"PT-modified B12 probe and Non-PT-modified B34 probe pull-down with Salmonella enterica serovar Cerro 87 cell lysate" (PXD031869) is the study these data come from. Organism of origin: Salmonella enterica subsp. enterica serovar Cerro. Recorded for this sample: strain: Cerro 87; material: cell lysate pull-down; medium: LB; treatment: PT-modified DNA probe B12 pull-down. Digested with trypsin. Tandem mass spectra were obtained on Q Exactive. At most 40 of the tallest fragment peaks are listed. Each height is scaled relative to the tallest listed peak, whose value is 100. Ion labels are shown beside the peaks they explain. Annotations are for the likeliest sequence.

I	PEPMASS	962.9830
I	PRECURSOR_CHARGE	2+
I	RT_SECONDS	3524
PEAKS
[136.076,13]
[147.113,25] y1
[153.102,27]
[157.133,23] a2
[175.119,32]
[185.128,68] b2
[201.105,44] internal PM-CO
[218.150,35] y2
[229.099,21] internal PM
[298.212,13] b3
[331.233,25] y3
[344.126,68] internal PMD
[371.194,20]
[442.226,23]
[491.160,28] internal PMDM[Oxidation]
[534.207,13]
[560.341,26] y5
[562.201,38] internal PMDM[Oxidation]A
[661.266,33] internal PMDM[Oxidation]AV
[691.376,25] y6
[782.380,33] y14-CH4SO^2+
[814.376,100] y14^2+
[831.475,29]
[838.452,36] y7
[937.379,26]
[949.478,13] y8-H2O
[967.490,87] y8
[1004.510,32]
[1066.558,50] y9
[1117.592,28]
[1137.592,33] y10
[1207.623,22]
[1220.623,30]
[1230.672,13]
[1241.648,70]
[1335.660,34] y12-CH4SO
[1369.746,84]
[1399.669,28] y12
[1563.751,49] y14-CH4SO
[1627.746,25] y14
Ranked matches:
  LAIPMDM[Oxidation]AVEFMTQIAK, 95%
  LAIPM[Oxidation]DMAVEFMTQIAK, 5%
Positional isomers that this scan does not fully resolve.
Mods: oxidation on M7; Formula: C85H141N19O25S3; Calculated monoisotopic mass: 1923.9508 Da; Share of listed intensity explained: 67%; Bond coverage: 12 of 16